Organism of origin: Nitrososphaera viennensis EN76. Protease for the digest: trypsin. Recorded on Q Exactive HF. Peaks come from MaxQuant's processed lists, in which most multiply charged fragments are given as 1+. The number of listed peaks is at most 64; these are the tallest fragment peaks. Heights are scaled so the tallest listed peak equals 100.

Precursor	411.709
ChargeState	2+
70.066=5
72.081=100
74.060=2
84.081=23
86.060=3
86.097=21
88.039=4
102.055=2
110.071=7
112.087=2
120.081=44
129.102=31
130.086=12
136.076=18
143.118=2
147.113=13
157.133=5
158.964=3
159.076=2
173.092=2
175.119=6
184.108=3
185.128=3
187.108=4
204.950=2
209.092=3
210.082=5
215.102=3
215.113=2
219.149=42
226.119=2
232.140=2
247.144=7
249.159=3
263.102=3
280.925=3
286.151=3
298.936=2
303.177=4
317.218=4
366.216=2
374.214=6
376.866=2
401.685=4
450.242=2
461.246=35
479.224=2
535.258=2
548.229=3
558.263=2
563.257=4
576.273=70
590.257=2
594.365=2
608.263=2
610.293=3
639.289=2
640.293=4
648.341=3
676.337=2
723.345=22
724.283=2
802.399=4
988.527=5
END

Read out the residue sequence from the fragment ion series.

Neutral precursor mass: 821.403 Da, from m/z 411.709 at charge 2+.

From a start of water plus a proton (19.018), the y ions read from the C-terminal end:
y1 175.119: +156.101 = R
y2 232.140: +57.021 = G
y3 303.177: +71.037 = A
y4 374.214: +71.037 = A
y5 461.246: +87.032 = S
y6 576.273: +115.027 = D
y7 723.345: +147.072 = F
Between the last y ion and the whole peptide (MH+): 99.07 = V

The matching sequence is VFDSAAGR, which has a calculated mass of 821.403 Da.

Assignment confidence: 99%
Assigned peaks: 72.081 = imm. V, 88.039 = imm. D, 112.087 = imm. R-NH3, 120.081 = imm. F, 159.076 = int SA, 175.119 = y1, 215.113 = y2-NH3, 219.149 = a2, 232.140 = y2, 247.144 = b2, 263.102 = int FD, 286.151 = y3-NH3, 303.177 = y3, 374.214 = y4, 461.246 = y5, 558.263 = y6-H2O, 576.273 = y6, 723.345 = y7